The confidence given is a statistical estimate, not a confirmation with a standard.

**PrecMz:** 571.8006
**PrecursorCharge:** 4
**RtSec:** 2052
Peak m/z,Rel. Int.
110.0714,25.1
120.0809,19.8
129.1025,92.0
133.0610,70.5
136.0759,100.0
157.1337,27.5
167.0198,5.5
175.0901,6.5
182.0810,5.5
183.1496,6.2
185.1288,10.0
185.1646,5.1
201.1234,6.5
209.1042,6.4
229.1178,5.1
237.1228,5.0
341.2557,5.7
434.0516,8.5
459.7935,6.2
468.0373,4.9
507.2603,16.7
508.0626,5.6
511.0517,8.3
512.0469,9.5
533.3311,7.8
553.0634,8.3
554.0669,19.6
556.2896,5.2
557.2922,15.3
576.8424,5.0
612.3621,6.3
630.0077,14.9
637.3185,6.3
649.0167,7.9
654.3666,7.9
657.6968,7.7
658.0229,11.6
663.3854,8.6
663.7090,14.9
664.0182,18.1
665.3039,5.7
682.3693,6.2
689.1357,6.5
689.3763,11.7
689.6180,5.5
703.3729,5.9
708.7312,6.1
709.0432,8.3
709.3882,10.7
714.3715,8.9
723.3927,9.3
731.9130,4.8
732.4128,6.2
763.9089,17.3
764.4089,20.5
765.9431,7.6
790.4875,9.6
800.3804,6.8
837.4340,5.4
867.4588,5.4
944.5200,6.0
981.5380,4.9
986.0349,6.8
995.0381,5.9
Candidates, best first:
* KVIKSYAKFSATPRYM[+15.9949]TYN, probability 99%
Modifications: oxidation on M16
Calculated mass: 2283.1722 Da
Mass error: +0.5 ppm
Share of listed intensity explained: 33%
Bond coverage: 9 of 18
From protein: 26S proteasome regulatory subunit 7 (PSMC2, P35998)
Position in protein: 415-433
Precursor neutral mass: 2283.173 Da
Residues whose order the peaks leave open: K1-I3, K4-A7, T12-M16
Peak identities: 120.0809 is imm(F) | 133.0610 is y1 | 136.0759 is imm(Y) | 341.2557 is b3 | 459.7935 is b8++ | 533.3311 is b9++ | 576.8424 is b10++ | 612.3621 is b11++ | 630.0077 is b16+++ | 654.3666 is b12-NH3++ | 790.4875 is b7 | 944.5200 is b16++ | 986.0349 is b17-H2O++ | 995.0381 is b17++

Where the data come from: The study covers Escherichia coli and Homo sapiens. The study asks whether proteasome-derived peptides act as antimicrobial defense peptides and how proteasome composition changes during bacterial infection. A549 lung epithelial cells were infected with Salmonella enterica for 1 or 4 hours in triplicate and analysed by whole-cell shotgun proteomics, peptidomics of proteasome-derived peptides (MAPP) and proteasome pull-down proteomics. Conditions of this sample: strain: A549; material: cells. No protease step here; the peptides were measured undigested. Peptides were fragmented with HCD and the spectra were recorded on Orbitrap Exploris 480.